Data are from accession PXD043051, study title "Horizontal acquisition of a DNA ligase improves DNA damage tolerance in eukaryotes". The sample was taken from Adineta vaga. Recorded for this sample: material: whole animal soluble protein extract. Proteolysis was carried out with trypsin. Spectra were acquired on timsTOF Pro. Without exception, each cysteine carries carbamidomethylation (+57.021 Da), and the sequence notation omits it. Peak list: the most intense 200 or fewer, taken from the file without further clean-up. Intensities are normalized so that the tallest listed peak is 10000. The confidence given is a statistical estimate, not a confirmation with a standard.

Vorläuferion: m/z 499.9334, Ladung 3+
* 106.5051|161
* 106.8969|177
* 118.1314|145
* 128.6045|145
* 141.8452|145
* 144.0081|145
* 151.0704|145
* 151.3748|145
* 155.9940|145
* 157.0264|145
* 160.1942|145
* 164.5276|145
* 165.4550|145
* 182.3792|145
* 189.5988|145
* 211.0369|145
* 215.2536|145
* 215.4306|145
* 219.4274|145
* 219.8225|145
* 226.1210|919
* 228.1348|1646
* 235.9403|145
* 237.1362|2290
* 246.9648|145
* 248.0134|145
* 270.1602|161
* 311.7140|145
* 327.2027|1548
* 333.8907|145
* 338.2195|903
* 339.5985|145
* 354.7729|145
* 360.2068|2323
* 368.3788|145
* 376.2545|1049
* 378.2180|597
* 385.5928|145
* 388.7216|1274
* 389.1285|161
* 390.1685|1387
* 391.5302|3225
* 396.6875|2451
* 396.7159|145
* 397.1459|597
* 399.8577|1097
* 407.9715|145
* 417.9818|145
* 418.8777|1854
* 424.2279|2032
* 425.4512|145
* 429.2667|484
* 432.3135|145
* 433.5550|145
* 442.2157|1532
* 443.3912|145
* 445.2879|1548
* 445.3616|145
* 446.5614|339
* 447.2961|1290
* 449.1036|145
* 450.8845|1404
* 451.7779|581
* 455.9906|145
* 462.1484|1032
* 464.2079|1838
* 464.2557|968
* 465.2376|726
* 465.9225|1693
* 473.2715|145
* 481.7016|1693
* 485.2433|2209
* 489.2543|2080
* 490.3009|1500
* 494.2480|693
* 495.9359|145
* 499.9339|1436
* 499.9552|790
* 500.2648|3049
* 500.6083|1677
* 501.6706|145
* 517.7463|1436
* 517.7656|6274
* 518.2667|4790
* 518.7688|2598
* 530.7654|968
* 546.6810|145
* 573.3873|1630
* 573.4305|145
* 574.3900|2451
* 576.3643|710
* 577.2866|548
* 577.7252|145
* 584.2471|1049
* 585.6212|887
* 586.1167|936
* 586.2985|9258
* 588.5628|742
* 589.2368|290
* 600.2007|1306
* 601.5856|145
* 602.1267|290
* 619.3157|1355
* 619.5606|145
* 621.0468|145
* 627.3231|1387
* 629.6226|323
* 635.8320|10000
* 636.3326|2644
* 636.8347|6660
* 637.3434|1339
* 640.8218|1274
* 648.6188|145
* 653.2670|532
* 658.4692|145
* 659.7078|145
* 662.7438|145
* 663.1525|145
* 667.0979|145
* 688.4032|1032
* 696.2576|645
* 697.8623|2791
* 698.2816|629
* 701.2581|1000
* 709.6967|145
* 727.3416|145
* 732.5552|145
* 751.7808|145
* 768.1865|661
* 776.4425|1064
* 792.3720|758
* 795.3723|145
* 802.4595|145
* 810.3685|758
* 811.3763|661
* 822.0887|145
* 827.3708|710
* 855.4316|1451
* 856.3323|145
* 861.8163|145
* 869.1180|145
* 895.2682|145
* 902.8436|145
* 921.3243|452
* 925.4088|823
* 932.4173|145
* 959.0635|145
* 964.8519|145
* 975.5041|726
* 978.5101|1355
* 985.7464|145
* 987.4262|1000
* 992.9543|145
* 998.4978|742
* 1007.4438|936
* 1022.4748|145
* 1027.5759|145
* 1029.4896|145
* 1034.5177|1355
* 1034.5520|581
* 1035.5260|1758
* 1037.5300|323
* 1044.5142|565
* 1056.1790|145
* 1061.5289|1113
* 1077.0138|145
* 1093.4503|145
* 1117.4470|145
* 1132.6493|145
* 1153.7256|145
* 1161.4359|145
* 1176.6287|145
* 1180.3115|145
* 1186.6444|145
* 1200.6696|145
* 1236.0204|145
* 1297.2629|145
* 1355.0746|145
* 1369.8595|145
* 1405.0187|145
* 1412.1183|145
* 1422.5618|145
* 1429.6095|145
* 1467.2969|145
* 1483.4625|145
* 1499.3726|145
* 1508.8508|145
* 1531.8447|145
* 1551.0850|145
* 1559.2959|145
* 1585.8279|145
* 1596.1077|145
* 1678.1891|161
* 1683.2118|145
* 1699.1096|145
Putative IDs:
#1 NIVHGSDSDKAAKR - very strong
Modified residues: none; Elemental formula: C61H104N22O22; Calculated mass: 1496.7696 Da; Precursor error: +5.9 ppm; Matched intensity: 38%; Cleavages seen: 7 of 13
Assignments: 635.8320: y12++, 586.2985: y11++, 517.7656: y10++, 518.2667: y10++ iso1, 636.3326: y12++ iso1, 518.7688: y10++ iso2, 396.6875: b8-H2O++, 489.2543: y9++, 1035.5260: y10 iso1, 228.1348: b2, 573.3873: y5, 327.2027: b3, 445.2879: y4, 499.9339: precursor+++, 627.3231: y12-NH3++, 1034.5177: y10, 688.4032: y6, 464.2557: b4, 925.4088: b9, 792.3720: b8-H2O, 810.3685: b8, 494.2480: precursor-NH3+++, 811.3763: b8 iso1, 397.1459: HGSD internal, 577.2866: y11-H2O++